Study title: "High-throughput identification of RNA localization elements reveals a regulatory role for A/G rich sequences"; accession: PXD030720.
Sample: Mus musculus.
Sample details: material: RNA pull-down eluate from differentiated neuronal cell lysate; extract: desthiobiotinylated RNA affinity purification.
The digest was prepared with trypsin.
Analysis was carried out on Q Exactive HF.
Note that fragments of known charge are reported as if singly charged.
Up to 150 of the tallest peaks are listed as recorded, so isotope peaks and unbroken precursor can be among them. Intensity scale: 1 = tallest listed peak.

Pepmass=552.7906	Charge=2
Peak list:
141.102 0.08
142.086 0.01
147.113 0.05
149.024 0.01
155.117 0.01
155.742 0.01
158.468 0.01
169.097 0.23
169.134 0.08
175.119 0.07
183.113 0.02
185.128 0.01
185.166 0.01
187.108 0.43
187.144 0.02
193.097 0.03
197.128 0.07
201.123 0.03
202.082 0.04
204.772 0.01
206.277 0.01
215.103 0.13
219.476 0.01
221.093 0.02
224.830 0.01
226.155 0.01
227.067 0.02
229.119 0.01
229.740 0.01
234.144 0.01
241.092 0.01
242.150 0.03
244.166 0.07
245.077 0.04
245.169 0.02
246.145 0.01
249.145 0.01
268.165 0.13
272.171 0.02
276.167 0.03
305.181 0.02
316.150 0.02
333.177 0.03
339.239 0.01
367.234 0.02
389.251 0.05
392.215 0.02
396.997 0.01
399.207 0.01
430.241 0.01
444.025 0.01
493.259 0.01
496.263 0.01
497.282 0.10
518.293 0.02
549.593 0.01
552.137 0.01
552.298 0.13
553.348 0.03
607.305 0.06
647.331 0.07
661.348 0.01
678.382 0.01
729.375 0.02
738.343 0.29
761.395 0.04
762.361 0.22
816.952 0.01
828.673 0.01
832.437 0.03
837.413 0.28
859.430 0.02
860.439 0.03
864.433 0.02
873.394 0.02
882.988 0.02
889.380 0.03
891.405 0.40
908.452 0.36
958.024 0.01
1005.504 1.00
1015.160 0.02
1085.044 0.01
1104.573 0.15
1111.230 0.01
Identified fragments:
mz,ion
147.113,y1 +K
234.144,y2 +S
305.181,y3 +A
392.215,y4 +S
493.259,y5 +T
607.305,y6 +N
738.343,y7 +M
837.413,y8 +V
908.452,y9 +A
1005.504,y10 +P
197.128,b2 +VP
268.165,b3 +A
367.234,b4 +V
169.134,a2
339.239,a4
1104.573,p
141.102,internal PA-CO
169.097,internal PA
399.207,internal PAVM
Top candidate: VPAVMNTSASK
Confidence: 99%
Modifications: none | Molecular formula: C46H81N13O16S | Precursor mass error: +1.9 ppm | Explained intensity: 52% | Taxon: Mus musculus